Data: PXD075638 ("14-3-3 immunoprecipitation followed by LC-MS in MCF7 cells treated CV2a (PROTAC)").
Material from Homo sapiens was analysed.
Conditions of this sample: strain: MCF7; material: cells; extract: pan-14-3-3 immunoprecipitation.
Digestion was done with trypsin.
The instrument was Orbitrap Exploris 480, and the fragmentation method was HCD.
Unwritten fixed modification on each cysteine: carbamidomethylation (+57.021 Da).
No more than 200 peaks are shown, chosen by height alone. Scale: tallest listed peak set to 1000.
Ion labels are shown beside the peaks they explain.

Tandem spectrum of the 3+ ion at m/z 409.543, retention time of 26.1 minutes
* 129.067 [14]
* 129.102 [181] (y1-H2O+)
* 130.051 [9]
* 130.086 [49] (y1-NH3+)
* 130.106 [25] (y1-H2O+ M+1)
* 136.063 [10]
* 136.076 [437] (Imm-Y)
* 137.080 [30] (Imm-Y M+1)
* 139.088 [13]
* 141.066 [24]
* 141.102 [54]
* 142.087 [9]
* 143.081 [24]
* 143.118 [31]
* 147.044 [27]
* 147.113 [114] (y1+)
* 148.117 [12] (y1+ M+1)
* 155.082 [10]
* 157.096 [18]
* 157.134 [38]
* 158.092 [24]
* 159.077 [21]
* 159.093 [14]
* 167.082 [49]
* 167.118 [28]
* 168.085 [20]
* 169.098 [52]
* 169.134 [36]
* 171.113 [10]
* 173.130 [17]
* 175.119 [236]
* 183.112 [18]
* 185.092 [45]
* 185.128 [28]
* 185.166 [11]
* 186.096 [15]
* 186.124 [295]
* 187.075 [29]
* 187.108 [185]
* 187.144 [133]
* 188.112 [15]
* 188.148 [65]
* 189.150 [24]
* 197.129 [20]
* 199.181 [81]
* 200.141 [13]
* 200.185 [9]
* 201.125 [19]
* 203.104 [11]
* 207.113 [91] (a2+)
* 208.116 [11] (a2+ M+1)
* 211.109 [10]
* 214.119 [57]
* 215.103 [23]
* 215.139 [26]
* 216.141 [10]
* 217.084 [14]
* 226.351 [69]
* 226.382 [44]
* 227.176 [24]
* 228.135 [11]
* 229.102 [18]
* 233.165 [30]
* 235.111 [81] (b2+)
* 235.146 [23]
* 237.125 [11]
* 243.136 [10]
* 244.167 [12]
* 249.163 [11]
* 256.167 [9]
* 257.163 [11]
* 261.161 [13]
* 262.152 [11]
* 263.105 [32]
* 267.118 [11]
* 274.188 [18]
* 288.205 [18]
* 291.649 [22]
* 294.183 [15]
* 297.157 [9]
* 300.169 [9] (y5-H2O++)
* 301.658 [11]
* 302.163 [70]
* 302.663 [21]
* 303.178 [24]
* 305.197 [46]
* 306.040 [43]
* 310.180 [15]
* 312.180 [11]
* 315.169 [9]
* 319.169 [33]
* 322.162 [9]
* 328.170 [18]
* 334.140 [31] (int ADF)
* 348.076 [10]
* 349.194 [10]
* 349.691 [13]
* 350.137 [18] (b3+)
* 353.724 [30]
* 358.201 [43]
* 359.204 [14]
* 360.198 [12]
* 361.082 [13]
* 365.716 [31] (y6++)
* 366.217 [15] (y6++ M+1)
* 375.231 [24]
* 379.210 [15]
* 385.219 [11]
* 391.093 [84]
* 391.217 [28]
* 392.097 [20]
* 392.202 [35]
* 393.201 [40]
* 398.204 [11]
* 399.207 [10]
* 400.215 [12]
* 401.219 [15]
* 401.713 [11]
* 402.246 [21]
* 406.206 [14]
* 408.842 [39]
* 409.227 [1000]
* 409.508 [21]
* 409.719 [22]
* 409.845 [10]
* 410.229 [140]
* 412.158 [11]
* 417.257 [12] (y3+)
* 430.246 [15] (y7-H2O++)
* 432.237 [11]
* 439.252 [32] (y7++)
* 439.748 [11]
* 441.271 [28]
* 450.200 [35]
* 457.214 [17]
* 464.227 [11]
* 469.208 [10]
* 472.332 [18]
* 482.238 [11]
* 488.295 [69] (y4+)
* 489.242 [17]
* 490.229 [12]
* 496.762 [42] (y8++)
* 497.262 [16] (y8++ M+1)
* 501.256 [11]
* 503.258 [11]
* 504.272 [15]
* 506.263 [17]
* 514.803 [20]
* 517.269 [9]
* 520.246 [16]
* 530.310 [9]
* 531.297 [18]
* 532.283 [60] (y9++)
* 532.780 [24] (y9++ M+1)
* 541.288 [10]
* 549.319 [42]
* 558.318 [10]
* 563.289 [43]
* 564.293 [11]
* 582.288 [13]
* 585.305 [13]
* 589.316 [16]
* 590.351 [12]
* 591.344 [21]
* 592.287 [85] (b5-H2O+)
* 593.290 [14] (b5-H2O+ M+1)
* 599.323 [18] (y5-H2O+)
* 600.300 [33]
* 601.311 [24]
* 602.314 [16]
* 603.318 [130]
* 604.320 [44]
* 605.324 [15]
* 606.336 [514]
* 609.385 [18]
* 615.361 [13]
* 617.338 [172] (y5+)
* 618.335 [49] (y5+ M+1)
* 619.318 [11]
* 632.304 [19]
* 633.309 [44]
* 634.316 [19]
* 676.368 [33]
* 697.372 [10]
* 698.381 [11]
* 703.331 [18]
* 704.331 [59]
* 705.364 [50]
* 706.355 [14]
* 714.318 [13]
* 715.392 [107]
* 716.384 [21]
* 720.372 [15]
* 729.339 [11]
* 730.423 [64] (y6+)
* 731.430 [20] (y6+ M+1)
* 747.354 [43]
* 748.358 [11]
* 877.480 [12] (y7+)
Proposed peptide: YADFIEANRK
How sure: very high, 99%
PTMs: none | Theoretical neutral mass: 1225.6091 Da | Bonds covered: 8 of 9 | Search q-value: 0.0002